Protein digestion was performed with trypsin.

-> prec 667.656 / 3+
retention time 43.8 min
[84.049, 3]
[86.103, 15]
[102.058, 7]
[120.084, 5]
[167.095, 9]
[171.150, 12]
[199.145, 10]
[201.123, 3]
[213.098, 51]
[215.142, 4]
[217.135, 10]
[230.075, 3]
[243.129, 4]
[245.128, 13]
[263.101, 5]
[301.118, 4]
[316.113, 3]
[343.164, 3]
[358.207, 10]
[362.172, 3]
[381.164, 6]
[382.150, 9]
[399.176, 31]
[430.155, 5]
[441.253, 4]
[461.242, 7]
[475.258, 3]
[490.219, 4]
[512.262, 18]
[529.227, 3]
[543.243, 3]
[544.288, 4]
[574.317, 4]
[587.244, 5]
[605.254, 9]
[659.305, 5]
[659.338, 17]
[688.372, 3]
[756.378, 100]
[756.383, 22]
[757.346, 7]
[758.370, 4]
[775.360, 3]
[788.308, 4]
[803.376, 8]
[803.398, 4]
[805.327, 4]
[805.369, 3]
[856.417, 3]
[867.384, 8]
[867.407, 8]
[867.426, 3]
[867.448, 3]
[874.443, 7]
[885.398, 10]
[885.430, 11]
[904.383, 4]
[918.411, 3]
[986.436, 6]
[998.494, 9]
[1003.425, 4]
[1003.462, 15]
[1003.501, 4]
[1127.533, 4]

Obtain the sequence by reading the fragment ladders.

Charge 3+ and m/z 667.656 put the neutral mass of the precursor at 1999.946 Da.

In the y series, reading runs from the C-terminus and begins at water plus a proton (19.018):
y1 213.098: +194.080 = H(+57.02)
y2 399.176: +186.078 = W
y3 512.262: +113.086 = L/I
y4 659.338: +147.076 = F
y5 756.383: +97.045 = P
y6 885.430: +129.047 = E
Taking the last y ion from MH+ leaves 1115.52 = residues not identified by this step

b series | from N-terminus | start H+ (1.007):
b2 199.145: +198.138 = a gap consistent with V + V
b4 461.242: +262.097 = a gap, perhaps D + F, or M + M
b5 574.317: +113.075 = L/I
b6 688.372: +114.055 = N
b7 803.398: +115.026 = D
b8 874.443: +71.045 = A

b 874.443 plus y 885.430 differs from the neutral mass plus two protons by 242.09 = a gap, perhaps N + Q

The steps fix <gap 198.138><gap 262.097>LNDA<gap 242.09>EPFLWH[Carbamidomethyl], where a mass stands for residues that they leave open. Leu and Ile weigh the same, so both are written L.

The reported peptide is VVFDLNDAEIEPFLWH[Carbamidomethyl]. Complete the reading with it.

- VV: calculated 198.137, observed 198.138
- FD: calculated 262.095, observed 262.097
- EI: calculated 242.127, observed 242.09
Whole peptide: calculated 1999.968 Da, measured 1999.946.

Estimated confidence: 0.90
Marked peaks: 120.084: imm F; 171.150: a2; 199.145: b2; 213.098: y1; 217.135: PF-CO internal; 230.075: ND internal; 245.128: PF internal; 263.101: FD internal; 316.113: DAE internal; 343.164: DLN internal; 362.172: VFD internal; 381.164: y2-H2O; 399.176: y2; 430.155: NDAE internal; 461.242: b4; 475.258: VFDL internal; 512.262: y3; 574.317: b5; 659.338: y4; 688.372: b6; 756.383: y5; 803.398: b7; 856.417: b8-H2O; 867.407: y6-H2O; 874.443: b8; 885.430: y6; 986.436: b9-NH3; 998.494: y7; 1003.462: b9; 1127.533: y8